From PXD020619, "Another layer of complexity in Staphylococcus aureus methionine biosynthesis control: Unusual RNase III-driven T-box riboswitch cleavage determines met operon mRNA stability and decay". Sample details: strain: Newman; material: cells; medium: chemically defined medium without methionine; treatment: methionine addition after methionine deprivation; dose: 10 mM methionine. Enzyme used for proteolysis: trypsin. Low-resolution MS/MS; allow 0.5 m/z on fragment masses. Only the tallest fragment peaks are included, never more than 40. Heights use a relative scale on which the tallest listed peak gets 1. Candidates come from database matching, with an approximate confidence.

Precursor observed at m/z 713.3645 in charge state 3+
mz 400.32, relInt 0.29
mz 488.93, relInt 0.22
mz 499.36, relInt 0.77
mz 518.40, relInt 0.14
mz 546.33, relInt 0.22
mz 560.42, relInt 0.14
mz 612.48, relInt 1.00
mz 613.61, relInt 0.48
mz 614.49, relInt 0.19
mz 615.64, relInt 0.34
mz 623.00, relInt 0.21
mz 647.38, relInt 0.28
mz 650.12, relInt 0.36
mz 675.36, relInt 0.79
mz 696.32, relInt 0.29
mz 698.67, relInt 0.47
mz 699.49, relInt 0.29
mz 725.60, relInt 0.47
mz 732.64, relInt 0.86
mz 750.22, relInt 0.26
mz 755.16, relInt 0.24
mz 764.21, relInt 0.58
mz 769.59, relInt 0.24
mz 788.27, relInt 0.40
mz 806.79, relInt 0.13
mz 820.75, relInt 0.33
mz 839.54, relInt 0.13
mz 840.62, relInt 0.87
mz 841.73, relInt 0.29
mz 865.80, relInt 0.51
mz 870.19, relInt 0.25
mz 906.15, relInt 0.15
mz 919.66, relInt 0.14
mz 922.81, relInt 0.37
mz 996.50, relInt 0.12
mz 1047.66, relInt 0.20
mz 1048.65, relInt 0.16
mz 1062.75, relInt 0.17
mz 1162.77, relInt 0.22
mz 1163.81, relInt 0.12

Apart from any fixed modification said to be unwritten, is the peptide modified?
Yes (a heavy SILAC label on K10 and a heavy SILAC label on R18).

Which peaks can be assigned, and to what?
400.32 [y4]; 499.36 [y5 +V]; 612.48 [y6 +I]; 725.60 [y7 +I]; 840.62 [y8 +D]; 732.64 [y13^2+]; 865.80 [y15^2+ +HE]; 922.81 [y16^2+ +N]; 615.64 [y16^3+]; 996.50 [y17^2+ +F]; 546.33 [b4]; 675.36 [b5 +E]; 1047.66 [b8 +PFQ]; 650.12 [b10^2+ +DK(+8.01)]; 764.21 [b12^2+ +DI]; 820.75 [b13^2+ +I]; 870.19 [b14^2+ +V]; 755.16 [b12-H2O^2+]; 518.40 [a4]; 647.38 [a5]; 488.93 [y9^2+ or y13^3+]; 613.61 [y6 iso1]; 841.73 [y8 iso1]; 1048.65 [b8 iso1]

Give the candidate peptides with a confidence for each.
1. FFNHEPFQDK(+8.01)DIIVASGR(+10.01): 0.99

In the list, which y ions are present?
y4, y5, y6, y7, y8, y13, y15, y16 and y17.

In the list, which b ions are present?
b4, b5, b8, b10, b12, b13 and b14.

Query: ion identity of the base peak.
Identity of m/z 612.48: y6 - the last 6 residues (IVASGR), charge 1+.